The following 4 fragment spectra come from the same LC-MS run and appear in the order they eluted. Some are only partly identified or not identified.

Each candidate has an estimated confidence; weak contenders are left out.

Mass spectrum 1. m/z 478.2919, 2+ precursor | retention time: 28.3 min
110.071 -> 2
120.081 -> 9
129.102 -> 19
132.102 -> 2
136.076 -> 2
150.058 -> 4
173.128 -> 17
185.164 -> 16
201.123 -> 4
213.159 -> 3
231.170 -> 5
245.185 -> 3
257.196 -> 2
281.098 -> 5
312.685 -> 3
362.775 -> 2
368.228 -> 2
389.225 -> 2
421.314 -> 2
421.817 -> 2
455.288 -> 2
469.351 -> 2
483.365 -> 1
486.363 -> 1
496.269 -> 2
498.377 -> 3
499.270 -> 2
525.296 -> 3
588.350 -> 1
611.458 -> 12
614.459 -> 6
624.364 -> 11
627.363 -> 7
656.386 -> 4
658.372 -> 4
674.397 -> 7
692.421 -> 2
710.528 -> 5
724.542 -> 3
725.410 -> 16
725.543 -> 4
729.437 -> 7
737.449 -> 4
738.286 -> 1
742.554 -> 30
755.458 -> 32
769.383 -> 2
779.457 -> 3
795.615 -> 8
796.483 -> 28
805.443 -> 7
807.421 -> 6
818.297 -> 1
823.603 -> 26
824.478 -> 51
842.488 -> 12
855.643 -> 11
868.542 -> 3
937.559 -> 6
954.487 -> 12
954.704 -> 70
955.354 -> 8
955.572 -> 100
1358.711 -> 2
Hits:
1) SLKKMHVL (confidence 0.99)
Theoretical neutral mass: 954.5685 Da
Error: +0.8 ppm
Ions assigned: imm H 110.071 | y1 132.102 | a2 173.128 | b2 201.123 | y2-H2O 213.159 | y2 231.170 | y3 368.228 | internal KMHV 496.269 | y4 499.270 | internal KKMH 525.296 | b5 588.350 | y5 627.363 | b6 725.410 | y6 755.458 | a7 796.483 | b7 824.478 | y7 868.542 | prec 955.572

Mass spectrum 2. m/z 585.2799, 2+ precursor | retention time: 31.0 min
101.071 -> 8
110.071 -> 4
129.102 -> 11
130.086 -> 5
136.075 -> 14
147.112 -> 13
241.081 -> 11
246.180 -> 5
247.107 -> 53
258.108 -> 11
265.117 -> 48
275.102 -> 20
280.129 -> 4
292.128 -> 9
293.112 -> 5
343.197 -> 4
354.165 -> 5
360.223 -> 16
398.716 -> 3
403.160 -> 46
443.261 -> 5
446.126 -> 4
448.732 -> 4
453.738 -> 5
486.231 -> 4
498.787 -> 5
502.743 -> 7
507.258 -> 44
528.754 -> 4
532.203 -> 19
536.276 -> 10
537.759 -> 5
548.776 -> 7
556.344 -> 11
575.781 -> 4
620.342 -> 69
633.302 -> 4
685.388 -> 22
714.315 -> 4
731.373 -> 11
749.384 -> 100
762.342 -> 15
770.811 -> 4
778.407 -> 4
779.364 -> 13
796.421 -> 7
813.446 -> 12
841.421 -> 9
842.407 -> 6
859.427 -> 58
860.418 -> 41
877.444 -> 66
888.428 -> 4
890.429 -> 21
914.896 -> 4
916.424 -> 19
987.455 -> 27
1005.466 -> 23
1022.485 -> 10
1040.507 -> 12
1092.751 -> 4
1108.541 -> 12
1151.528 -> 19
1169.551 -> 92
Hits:
1) EYQELM(+15.99)NVK (confidence 0.99)
Theoretical neutral mass: 1168.5434 Da
Error: +1.6 ppm
Ions assigned: imm Q 101.071 | y1-H2O 129.102 | y1-NH3 130.086 | imm Y 136.075 | y1 147.112 | y2 246.180 | internal QE 258.108 | a2 265.117 | b2-H2O 275.102 | internal YQ 292.128 | b2 293.112 | y3-NH3 343.197 | y3 360.223 | b3-H2O 403.160 | y4-CH4SO 443.261 | y4 507.258 | b4-H2O 532.203 | y5-CH4SO 556.344 | y5 620.342 | y6-CH4SO 685.388 | y6-H2O 731.373 | y6 749.384 | y7-CH4SO 813.446 | y7-H2O 859.427 | y7-NH3 860.418 | y7 877.444 | y8-H2O 1022.485 | y8 1040.507 | prec 1169.551

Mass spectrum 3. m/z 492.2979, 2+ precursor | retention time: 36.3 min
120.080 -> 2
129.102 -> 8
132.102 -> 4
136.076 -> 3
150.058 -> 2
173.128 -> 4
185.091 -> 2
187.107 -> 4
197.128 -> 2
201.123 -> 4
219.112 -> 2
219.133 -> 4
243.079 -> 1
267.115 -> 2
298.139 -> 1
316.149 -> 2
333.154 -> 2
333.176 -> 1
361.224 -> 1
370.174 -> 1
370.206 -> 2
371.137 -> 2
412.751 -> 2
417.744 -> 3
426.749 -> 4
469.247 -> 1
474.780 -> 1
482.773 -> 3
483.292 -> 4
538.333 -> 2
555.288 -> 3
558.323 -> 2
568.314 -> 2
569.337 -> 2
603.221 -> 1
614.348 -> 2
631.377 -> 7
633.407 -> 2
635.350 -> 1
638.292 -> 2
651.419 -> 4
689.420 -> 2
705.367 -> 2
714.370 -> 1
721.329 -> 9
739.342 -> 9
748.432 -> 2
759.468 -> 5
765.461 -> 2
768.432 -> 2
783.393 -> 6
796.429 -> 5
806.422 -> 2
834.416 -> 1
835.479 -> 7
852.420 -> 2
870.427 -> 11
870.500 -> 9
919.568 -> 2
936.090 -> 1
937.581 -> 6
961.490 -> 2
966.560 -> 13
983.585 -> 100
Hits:
1) (-17.03)-QIKGKINSI (confidence 0.98)
Theoretical neutral mass: 982.5811 Da
Error: +0.1 ppm
Ions assigned: y1 132.102 | a2 197.128 | y2-H2O 201.123 | y2 219.133 | y3-NH3 316.149 | y3 333.176 | b8-H2O 2+ 417.744 | b8 2+ 426.749 | prec-H2O 2+ 483.292 | b5 538.333 | y6-NH3 614.348 | y6 631.377 | b6-H2O 633.407 | b6 651.419 | b7-NH3 748.432 | y7 759.468 | b7 765.461 | prec 983.585

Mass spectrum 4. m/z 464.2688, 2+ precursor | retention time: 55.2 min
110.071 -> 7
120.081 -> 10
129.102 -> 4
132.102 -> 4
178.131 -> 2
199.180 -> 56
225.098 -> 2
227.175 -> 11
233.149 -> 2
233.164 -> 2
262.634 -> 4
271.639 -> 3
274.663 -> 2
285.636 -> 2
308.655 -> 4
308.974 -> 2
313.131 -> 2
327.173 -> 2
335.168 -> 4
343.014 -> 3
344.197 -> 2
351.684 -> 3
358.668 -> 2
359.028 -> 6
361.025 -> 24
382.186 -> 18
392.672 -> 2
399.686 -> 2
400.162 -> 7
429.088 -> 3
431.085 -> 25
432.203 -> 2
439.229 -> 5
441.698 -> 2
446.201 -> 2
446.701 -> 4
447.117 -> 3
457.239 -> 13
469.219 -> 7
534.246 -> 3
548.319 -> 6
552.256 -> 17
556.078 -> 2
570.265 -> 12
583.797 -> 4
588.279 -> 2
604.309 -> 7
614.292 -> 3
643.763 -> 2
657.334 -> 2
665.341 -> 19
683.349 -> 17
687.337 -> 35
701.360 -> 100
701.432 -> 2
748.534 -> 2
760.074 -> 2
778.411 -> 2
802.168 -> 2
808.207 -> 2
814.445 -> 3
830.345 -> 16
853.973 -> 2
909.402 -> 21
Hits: not identified

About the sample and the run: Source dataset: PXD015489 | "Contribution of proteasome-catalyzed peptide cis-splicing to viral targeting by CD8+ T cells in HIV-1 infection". Origin (species): Homo sapiens. Sample details: strain: C8166; material: T cell line cells; treatment: HIV-1 IIIB infection; extract: HLA class I-bound peptides (W6/32 immunoprecipitation). The experiment did not involve protease digestion of the sample. Instrument for these spectra: Orbitrap Fusion Lumos.